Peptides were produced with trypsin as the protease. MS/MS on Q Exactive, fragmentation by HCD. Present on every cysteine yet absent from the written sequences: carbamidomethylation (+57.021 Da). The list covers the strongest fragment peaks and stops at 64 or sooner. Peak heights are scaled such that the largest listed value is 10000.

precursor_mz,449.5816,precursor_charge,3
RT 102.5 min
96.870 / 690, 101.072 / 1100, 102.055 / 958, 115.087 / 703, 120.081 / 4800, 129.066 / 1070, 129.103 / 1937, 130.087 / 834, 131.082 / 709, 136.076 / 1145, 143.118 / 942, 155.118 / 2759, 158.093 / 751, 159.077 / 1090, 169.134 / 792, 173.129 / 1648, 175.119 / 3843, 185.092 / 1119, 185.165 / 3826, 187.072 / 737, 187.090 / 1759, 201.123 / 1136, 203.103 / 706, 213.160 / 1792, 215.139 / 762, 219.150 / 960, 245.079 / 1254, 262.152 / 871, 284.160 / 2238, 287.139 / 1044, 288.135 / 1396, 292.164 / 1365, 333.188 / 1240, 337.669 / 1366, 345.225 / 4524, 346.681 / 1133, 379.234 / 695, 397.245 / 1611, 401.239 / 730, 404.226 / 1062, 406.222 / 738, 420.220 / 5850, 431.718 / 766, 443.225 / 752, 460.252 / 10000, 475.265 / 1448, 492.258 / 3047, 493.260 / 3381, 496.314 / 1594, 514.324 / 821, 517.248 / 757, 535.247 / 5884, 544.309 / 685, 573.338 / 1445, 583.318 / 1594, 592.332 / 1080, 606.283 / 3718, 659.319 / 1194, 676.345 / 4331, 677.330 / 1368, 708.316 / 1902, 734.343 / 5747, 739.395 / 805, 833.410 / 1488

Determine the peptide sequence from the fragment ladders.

The precursor sits at m/z 449.5816 with charge 3+, so the neutral mass is 1345.723 Da.

Reading the y ions from the C-terminus, with water plus a proton (19.018) as the start:
y1 175.119: +156.101 = R
y2 262.152: +87.033 = S
y3 333.188: +71.036 = A
y4 420.220: +87.032 = S
y5 535.247: +115.027 = D
y6 606.283: +71.036 = A
y7 677.330: +71.047 = A
y8 734.343: +57.013 = G
y9 833.410: +99.067 = V
The gap from the last y ion to the whole peptide (MH+) is 513.32, which corresponds to residues left unassigned

b ions read from the N-terminal end; the starting point is a proton (1.007):
b2 213.160: +212.153 = maybe L/I + V; order not shown
b? 514.324: +301.164 = residues left unassigned

Putting the steps together: (212.153 Da)(301.164 Da)VGAADSASR. This is not a full sequence.

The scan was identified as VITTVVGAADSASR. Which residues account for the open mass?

The gap of 212.153 is VI, calculated 212.152.
The gap of 301.164 is TTV, calculated 301.164.
Calculated mass 1345.720 Da; observed 1345.723 Da.

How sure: 99%
Explained peaks:
175.119 y(1) +R
262.152 y(2) +S
333.188 y(3) +A
420.220 y(4) +S
535.247 y(5) +D
606.283 y(6) +A
677.330 y(7) +A
734.343 y(8) +G
833.410 y(9) +V
213.160 b(2) +VI
514.324 b(5) +TTV
158.093 y(1)-NH3
659.319 y(7)-H2O
397.245 b(4)-H2O
496.314 b(5)-H2O
185.165 a(2)
401.239 internal-TTVV